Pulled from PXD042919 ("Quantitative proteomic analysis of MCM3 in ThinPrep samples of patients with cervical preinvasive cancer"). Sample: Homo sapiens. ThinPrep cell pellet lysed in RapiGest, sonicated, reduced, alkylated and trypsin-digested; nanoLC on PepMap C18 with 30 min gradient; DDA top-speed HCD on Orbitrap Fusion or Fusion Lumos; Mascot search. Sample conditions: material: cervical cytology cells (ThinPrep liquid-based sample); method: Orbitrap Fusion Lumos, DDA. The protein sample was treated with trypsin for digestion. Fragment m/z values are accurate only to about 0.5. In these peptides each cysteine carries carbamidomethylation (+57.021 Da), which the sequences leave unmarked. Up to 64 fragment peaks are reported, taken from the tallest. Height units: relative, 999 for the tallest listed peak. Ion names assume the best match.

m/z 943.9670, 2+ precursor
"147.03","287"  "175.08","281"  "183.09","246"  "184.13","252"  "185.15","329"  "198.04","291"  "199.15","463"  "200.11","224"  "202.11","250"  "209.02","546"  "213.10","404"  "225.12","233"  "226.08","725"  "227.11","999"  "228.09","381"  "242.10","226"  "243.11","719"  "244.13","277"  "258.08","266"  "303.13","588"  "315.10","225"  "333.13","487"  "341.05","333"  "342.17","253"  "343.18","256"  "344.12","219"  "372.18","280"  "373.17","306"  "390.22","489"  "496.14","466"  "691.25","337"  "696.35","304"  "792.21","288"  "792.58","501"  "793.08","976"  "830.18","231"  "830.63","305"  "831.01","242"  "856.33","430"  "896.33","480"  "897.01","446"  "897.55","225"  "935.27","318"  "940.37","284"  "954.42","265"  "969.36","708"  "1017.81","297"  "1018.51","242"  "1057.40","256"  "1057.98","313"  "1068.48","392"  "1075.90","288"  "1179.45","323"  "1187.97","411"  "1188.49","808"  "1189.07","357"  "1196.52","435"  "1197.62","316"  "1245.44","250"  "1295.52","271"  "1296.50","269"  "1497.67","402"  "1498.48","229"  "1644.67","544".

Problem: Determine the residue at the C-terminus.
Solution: Lysine (K)

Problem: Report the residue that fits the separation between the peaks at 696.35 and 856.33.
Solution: Here the gap is 159.98, a match for cysteine (C) with carbamidomethylation with its residue mass of 160.03.

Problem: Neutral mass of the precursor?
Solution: 1885.919 Da, which is the difference m/z − 1.00728 multiplied by 2.

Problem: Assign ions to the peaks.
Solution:
ion	m/z
y1	147.03
y3	333.13
y4	496.14
y6	696.35
y7	856.33
y8	969.36
y9	1068.48
y10	1196.52
y11	1295.52
y13	1497.67
y14	1644.67
b2	243.11
b3	390.22
b6	691.25
y2-H2O	258.08
y3-H2O	315.10
b2-H2O	225.12
b2-NH3	226.08
b3-H2O	372.18
b3-NH3	373.17
precursor-H2O^2	935.27
y10 iso1	1197.62
y11 iso1	1296.50
y13 iso1	1498.48

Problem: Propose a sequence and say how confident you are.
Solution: NKFSDVQVLCSLYGEK
ID confidence: very high, 99%

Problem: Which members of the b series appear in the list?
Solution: b2, b3 and b6.

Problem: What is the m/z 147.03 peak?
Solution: m/z: 147.03 | Ion: y1 | Description: the last residue (K), charge 1+